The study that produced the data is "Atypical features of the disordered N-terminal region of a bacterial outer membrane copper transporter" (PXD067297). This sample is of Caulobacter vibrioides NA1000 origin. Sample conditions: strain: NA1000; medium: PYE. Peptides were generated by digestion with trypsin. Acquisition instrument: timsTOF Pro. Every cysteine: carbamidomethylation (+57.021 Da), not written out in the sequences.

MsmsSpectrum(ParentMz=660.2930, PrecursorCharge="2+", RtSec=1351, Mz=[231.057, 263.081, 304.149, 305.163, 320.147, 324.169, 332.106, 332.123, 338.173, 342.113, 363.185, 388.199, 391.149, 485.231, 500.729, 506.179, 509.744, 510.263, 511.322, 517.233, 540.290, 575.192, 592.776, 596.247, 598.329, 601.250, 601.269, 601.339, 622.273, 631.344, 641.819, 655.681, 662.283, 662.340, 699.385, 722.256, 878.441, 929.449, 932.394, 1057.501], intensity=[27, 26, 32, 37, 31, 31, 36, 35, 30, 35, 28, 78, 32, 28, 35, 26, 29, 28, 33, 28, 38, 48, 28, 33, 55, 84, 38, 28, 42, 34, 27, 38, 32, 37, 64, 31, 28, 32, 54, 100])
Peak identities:
388.20,b4
391.15,y4
485.23,b10-NH3++
506.18,y5
699.39,b7
722.26,y7
929.45,b9
932.39,y9
1057.50,b11
Best match: KMGAPLTDDGADE
Reliability: 0.99
Other candidates: nothing close
Mods: none
Mass error: +0.3 ppm
Intensity explained: 29%
Protein match: Holliday junction branch migration complex subunit RuvB (ruvB, B8H454)
Peptide ends: one end was not made by the enzyme
Residues whose order the peaks leave open: K1-A4, P5-L6, G10-A11, D12-E13